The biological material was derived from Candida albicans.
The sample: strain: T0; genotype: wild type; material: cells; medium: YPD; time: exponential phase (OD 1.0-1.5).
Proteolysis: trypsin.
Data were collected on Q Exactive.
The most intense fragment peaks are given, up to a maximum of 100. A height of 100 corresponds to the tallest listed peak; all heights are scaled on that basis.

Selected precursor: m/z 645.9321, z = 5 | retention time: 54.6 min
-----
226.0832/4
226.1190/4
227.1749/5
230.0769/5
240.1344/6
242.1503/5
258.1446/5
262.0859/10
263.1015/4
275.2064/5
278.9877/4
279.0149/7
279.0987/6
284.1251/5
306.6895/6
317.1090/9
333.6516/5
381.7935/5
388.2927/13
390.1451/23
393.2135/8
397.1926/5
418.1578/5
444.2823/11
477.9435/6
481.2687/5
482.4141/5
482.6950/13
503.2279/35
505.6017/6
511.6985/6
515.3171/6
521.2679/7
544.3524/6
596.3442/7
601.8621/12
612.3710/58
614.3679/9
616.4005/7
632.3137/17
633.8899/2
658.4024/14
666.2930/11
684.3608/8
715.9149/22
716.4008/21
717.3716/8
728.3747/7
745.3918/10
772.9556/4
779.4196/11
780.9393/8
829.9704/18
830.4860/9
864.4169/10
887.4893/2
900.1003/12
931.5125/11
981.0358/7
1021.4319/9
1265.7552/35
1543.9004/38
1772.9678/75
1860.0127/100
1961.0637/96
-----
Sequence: M[+15.9949]NQLYDNSGLLTSNDLDIDTKNKLDLKK [99%]
Modifications: oxidation on M1
Molecular formula: C137H229N37O50S
Precursor mass error: +0.2 ppm
Intensity explained: 59%
Bonds covered: 16 of 27
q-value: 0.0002
Protein match: U3 small nucleolar RNA-associated protein 11 (CAALFM_CR03360WA, Q59UH8)
Position in protein: 164-191
Observed mass: 3224.624 Da
Order taken from the database: M1-N2, D6-L11, T20-K23, L24-D25
Labelled peaks: 227.1749 LL internal | 230.0769 DN internal | 240.1344 SGL-H2O internal | 242.1503 QL internal | 258.1446 SGL internal | 262.0859 b2 | 275.2064 y2 | 279.0987 YD internal | 317.1090 DNS internal | 388.2927 y3 | 390.1451 b3 | 418.1578 TSND internal | 503.2279 b4 | 544.3524 y9++ | 601.8621 y10++ | 616.4005 y5 | 658.4024 y11++ | 666.2930 b5 | 715.9149 y12++ | 829.9704 y14++ | 981.0358 y17++ | 1543.9004 y13 | 1772.9678 y15 | 1860.0127 y16 | 1961.0637 y17